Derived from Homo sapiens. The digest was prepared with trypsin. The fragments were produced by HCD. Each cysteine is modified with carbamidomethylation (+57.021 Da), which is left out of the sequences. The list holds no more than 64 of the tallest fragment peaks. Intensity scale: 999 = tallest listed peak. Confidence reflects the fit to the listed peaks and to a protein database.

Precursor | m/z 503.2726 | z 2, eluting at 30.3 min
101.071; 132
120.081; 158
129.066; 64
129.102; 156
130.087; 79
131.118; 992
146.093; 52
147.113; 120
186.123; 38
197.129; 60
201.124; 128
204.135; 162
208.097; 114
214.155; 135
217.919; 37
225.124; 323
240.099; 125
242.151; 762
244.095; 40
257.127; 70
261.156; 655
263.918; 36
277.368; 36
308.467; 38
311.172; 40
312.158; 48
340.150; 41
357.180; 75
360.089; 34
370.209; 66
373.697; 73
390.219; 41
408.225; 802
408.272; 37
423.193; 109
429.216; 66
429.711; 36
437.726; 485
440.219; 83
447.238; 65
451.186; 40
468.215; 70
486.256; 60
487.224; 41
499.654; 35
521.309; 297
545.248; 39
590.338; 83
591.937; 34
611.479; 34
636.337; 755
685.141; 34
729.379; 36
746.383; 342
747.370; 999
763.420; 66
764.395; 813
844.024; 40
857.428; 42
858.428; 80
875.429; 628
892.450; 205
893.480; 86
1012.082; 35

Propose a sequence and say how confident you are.
LQQN[Deamidated]LFGGK (99%)

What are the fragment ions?
147.113 -> y1; 204.135 -> y2; 261.156 -> y3; 408.225 -> y4; 521.309 -> y5; 636.337 -> y6; 764.395 -> y7; 892.450 -> y8; 242.151 -> b2; 370.209 -> b3; 129.102 -> y1-H2O; 130.087 -> y1-NH3; 186.123 -> y2-H2O; 747.370 -> y7-NH3; 875.429 -> y8-NH3; 225.124 -> b2-NH3; 214.155 -> a2; 244.095 -> internal QN[Deamidated]; 257.127 -> internal QQ; 357.180 -> internal QN[Deamidated]L; 101.071 -> Q immonium; 120.081 -> F immonium

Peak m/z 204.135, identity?
The peak at m/z 204.135 is the ion y2, which here means the last 2 residues (GK), charge 1+.